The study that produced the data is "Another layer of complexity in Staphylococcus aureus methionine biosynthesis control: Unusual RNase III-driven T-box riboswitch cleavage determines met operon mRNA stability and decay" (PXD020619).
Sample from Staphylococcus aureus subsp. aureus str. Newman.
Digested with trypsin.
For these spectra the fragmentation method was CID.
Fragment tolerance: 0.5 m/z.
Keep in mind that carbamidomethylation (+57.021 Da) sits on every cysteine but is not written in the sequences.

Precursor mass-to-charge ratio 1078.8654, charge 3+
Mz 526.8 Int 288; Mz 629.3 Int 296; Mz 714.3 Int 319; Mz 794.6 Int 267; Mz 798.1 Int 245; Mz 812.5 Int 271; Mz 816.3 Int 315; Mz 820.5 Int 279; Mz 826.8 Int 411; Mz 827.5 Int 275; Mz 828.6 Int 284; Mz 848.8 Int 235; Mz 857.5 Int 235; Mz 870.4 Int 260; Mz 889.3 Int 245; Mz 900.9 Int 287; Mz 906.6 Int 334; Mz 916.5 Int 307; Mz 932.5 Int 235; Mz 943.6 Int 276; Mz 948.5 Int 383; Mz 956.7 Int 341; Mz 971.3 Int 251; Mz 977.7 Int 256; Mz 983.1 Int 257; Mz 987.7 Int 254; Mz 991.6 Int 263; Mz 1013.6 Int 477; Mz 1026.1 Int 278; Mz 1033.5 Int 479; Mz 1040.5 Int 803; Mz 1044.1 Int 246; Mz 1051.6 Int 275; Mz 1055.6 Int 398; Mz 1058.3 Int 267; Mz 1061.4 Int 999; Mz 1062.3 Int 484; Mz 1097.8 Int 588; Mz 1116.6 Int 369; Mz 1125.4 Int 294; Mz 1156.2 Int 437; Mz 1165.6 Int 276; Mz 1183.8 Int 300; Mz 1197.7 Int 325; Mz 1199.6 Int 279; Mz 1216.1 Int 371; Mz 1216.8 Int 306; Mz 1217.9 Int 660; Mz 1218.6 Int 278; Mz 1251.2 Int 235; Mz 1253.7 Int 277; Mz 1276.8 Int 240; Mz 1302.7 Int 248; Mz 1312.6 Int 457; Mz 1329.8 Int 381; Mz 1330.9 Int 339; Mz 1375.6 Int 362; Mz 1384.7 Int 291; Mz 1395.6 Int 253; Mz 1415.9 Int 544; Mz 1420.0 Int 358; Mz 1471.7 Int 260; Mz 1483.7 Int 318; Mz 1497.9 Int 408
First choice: NVDVDAYEVGQEVSVDTFVAGDVIDVTGVSK[+8.0142] [about even]
Measured neutral mass: 3233.574 Da
What each peak is:
ion	m/z
y16++	816.3
y8+	826.8
b8+	906.6
b9-H2O+	987.7
y10+	1040.5
y11+	1097.8
y23++	1165.6